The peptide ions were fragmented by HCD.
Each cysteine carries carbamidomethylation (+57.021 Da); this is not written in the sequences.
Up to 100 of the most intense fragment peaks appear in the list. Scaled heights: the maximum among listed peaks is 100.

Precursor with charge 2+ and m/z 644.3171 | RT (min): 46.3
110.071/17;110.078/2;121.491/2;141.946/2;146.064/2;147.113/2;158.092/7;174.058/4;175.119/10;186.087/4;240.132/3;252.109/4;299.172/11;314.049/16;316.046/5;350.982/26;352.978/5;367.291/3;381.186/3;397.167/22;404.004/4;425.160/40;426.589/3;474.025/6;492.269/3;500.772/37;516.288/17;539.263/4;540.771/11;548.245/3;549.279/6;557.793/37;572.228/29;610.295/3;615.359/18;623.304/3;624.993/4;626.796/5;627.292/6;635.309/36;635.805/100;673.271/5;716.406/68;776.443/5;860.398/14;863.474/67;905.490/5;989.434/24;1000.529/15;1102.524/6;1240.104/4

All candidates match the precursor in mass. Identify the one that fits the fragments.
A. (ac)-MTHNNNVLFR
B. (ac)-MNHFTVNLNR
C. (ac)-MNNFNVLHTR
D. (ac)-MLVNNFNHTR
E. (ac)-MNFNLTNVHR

It's B: (ac)-MNHFTVNLNR. How many b and y ions match? 3 for A, 12 for B, 5 for C, 3 for D and 5 for E.

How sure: firm, 99%
Marked peaks: 635.805: precursor-NH3++; 716.406: y6; 863.474: y7; 425.160: b3; 500.772: y8++; 557.793: y9++; 635.309: precursor-H2O++; 572.228: b4; 397.167: a3; 615.359: y5; 516.288: y4; 110.071: immonium H; 1000.529: y8; 175.119: y1; 158.092: y1-NH3; 549.279: y9-NH3++; 673.271: b5; 252.109: internal-NH; 174.058: b1; 146.064: a1